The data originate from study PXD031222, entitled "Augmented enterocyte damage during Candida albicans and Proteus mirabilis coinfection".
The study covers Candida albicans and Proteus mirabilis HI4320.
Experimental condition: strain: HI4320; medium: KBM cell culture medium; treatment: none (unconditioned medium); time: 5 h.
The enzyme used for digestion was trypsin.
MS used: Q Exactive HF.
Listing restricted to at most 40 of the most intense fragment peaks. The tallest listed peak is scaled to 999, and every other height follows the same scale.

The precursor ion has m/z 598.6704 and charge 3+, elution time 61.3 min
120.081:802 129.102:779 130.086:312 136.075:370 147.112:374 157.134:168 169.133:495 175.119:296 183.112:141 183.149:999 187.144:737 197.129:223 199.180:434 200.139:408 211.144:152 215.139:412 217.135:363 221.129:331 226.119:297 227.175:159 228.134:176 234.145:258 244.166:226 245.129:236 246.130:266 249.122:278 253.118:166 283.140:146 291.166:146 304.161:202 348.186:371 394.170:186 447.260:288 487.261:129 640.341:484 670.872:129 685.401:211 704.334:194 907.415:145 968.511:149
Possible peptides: {"[+26.0157]-ALDKPERPMVAIVGGSK": "about even, 40%"}
Observed mass: 1792.989 Da
Marked peaks: y1 at 147.112 | y2 at 234.145 | y3 at 291.166 | y4 at 348.186 | y5 at 447.260 | y13++ at 670.872 | b2 at 211.144 | y1-H2O at 129.102 | y1-NH3 at 130.086 | a2 at 183.149